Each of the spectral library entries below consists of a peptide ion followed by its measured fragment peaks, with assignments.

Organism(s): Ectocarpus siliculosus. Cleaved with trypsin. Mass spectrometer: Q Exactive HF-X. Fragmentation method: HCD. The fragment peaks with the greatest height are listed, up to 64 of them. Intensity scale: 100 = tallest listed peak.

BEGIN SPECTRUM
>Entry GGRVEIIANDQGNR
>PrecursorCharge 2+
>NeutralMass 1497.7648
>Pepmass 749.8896
m/z         norm. int.  Ion
110.072     5
112.087     6           imm R-NH3
115.087     4
129.102     23
136.077     10
147.113     6
158.093     4           y_1-NH3+
175.119     30          y_1+
200.085     21
216.272     7
228.080     14
230.115     4
240.135     6
254.124     12          b_3-NH3+
271.152     18          b_3+
272.135     5           y_2-NH3+
285.102     21
302.136     4
356.176     12
384.169     10
448.196     4
456.232     6           y_4-H2O+
457.219     7           y_4-NH3+
474.163     4
474.242     100         y_4+
482.236     9           b_5-NH3+
499.265     17          b_5+
595.318     6           b_6-NH3+
612.348     8           b_6+
670.367     4
684.352     4           y_12-NH3++
685.375     4
686.359     4
703.315     6           y_6+
717.817     5
721.367     8
725.435     11          b_7+
728.380     4
728.884     6
731.376     6
732.375     10
732.867     8
740.888     18          precursor-H2O++
741.377     47          precursor-NH3++
757.324     4           y_7-NH3+
771.408     6
774.354     17          y_7+
796.465     6           b_8+
887.431     20          y_8+
900.456     5
910.509     5           b_9+
1000.516    17          y_9+
1025.538    78          b_10+
1029.498    7
1071.576    15
1116.529    32
1129.563    11          y_10+
1130.547    5
1153.593    6           b_11+
1215.606    5
1228.639    13          y_11+
1272.627    13
1324.662    8           b_13+
1342.663    4
END SPECTRUM
Certainty: 0.99

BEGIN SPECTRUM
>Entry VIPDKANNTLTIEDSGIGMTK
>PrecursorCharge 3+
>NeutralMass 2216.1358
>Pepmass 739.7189
m/z         norm. int.  Ion
175.119     7
185.165     100         a_2+
187.144     17          internal-TL-CO
202.107     8
213.160     31          b_2+
215.139     9           internal-TL
248.160     14          y_2+
272.105     11
321.159     11
329.127     17
341.183     10          internal-PDK
362.175     7           y_3-NH3+
369.188     7
400.200     8
412.221     8           internal-PDKA
418.211     55          y_4-H2O+
436.223     27          y_4+
457.220     8
460.220     14
467.228     11
469.240     9
475.233     100
526.263     8           internal-PDKAN
549.307     7           y_5+
565.243     6
576.282     28          y_11++
593.236     9
599.256     8
600.262     9
606.331     11          y_6+
611.247     5
640.305     7           internal-PDKANN
690.292     5
693.360     25          y_7+
695.323     7
698.330     7
699.328     7
704.308     10
721.333     35
724.336     6
808.386     30          y_8+
836.416     8
837.408     7
846.400     8
847.399     9
854.436     20
896.957     6           y_17++
918.416     12
919.426     22          y_9-H2O+
925.931     26
932.429     12
937.433     56          y_9+
947.449     10
948.448     13
955.483     14
993.996     10          y_19-H2O++
994.490     17          y_19-NH3++
1002.999    46          y_19++
1050.515    25          y_10+
1075.502    6
1076.508    10
1151.560    38          y_11+
1236.537    6
1264.645    8           y_12+
END SPECTRUM
Certainty: 0.99

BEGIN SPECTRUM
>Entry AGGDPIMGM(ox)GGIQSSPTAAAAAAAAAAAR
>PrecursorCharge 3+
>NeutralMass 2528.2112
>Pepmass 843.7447
m/z         norm. int.  Ion
175.119     13          y_1+
181.097     11
185.165     44
204.134     9
211.144     9           internal-PI
213.160     11
214.083     16
232.093     46
252.135     10          internal-PTA-H2O
270.145     9           internal-PTA
286.139     10          internal-SPT
299.172     11          internal-GIQ
301.115     12          b_4+
317.185     15
327.166     15
328.114     10
341.182     8           internal-PTAA
388.231     15          y_4+
392.215     11
459.268     21          y_5+
507.240     11
511.251     23          b_6+
530.308     42          y_6+
531.319     32
551.303     9
577.813     8           y_14++
601.347     42          y_7+
606.309     12
642.291     27          b_7+
670.359     10
670.857     29
671.357     86
672.379     55          y_8+
687.361     14
688.364     17
727.900     11
743.417     54          y_9+
800.442     9
801.451     12
814.461     43          y_10+
834.435     10
846.338     8
852.411     8
885.492     34          y_11+
914.547     9
915.541     10
956.532     19          y_12+
960.394     9           b_11+
1010.516    10
1032.498    12
1056.578    8
1057.575    27          y_13+
1073.475    18          b_12+
1137.586    10
1154.628    46          y_14+
1201.536    11          b_13+
1244.654    9
1287.622    8
1288.571    9           b_14+
1331.696    8
1340.708    38
1341.706    100
1357.583    9           b_15-H2O+
1375.604    19          b_15+
END SPECTRUM
Certainty: 0.95
Other candidates: AGGDPIM(ox)GMGGIQSSPTAAAAAAAAAAAR - 0.05